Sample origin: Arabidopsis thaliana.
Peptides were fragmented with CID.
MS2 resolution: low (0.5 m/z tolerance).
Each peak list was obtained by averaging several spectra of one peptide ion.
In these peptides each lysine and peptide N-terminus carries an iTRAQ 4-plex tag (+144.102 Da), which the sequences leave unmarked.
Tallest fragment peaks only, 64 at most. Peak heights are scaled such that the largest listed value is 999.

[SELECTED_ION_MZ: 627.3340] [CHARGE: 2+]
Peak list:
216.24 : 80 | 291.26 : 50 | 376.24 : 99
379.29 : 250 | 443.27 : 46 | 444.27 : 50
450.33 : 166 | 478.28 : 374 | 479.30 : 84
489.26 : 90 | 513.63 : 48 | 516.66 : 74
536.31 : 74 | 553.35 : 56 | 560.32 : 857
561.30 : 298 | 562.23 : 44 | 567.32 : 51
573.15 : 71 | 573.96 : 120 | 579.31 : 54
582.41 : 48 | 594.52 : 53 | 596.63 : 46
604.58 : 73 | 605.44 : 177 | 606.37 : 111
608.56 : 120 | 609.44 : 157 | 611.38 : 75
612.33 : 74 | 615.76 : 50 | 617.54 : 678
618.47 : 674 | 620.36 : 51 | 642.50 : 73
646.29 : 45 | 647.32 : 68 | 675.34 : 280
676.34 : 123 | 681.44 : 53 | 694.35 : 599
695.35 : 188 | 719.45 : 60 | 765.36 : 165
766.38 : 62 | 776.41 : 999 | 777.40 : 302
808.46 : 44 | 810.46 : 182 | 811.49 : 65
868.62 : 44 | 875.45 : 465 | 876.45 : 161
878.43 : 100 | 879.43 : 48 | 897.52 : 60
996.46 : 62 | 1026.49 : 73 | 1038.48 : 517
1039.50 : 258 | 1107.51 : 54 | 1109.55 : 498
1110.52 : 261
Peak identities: y4 (376.24) | y5 (489.26) | y6 (560.32) | y7 (675.34) | y8 (776.41) | y9 (875.45) | y10 (1038.48) | b1 (216.24) | b2 (379.29) | b3 (478.28) | b4 (579.31) | b5 (694.35) | b6 (765.36) | b7 (878.43) | a3 (450.33) | b3 iso1 (479.30) | b5 iso1 (695.35) | b6 iso1 (766.38) | y8 iso1 (777.40) | y9 iso1 (876.45) | b7 iso1 (879.43) | y10 iso1 (1039.50)
Hits: {"AYVTDALSGGR": 0.99}
Modifications: only the fixed ones
Molecular formula: C51[13C]3H88N15[15N]O18
Intensity explained: 55%
Bond coverage: 7 of 10
Order not shown by the fragments: S8-R11